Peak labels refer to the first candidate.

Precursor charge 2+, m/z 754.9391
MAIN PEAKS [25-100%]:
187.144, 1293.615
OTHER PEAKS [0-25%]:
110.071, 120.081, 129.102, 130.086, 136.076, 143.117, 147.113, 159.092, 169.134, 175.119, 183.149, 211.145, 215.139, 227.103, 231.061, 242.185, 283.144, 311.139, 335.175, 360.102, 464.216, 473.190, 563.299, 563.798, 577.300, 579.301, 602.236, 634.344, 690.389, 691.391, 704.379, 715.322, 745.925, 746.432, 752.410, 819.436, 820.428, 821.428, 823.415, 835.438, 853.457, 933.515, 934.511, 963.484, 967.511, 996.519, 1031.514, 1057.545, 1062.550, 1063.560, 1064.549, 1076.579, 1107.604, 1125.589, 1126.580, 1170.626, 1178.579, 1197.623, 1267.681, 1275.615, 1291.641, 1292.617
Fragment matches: 175.12 = y1 +R | 752.41 = y6 | 853.46 = y7 +T | 1057.55 = y9 +GF | 1170.63 = y10 +L | 1267.68 = y11 +P | 634.34 = y11^2 | 242.19 = b2 +KL | 835.44 = y7-H2O | 577.30 = y10-NH3^2 | 745.93 = parent-H2O^2 | 120.08 = immonium F | 746.43 = parent-H2O^2 isotope
First choice: KLPLGFTFSFPVR
Assignment confidence: high
Modifications: none; Calculated mass: 1507.8551 Da; Mass error: +5.6 ppm; Bond coverage: 6 of 12; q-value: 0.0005; From protein: Hexokinase-4 (Gck, P17712); Taxon: Rattus norvegicus; Observed mass: 1507.864 Da; Residues whose order the peaks leave open: K1-L2, G5-F6, F8-V12

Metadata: The sample comes from Rattus norvegicus. Conditions of this sample: strain: BXH6 recombinant inbred; material: liver; genotype: wild type. For digestion, trypsin was used. The peptide ions were fragmented by HCD; the mass spectrometer was Orbitrap Exploris 480.